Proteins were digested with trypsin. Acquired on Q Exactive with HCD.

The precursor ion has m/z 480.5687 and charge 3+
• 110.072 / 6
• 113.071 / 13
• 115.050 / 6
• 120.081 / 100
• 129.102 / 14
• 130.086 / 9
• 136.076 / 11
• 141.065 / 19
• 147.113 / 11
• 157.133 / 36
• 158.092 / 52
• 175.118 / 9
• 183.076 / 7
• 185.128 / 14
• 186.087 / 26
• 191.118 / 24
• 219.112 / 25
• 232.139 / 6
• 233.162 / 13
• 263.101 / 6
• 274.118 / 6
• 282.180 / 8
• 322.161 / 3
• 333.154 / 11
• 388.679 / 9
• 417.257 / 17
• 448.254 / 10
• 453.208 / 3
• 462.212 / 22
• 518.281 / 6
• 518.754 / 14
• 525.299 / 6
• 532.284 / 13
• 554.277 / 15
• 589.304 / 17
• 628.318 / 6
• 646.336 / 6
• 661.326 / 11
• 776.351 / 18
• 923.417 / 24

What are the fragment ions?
[(175.118, "y1"), (232.139, "y2"), (417.257, "y4"), (532.284, "y5"), (661.326, "y6"), (776.351, "y7"), (388.679, "y7^2"), (923.417, "y8"), (462.212, "y8^2"), (518.754, "y9^2"), (554.277, "y10^2"), (186.087, "b2"), (333.154, "b3"), (322.161, "y6-H2O^2"), (453.208, "y8-H2O^2"), (646.336, "b6-H2O"), (158.092, "a2"), (157.133, "internal-AL-CO"), (185.128, "internal-AL"), (191.118, "internal-AF-CO"), (219.112, "internal-AF"), (263.101, "internal-FD"), (120.081, "imm(F)")]

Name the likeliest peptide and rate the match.
1) NAFALFDEDGKGR: 0.99

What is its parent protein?
EF-hand domain-containing protein (TRIADDRAFT_38442, B3SB79, Trichoplax adhaerens), residues 105 to 117.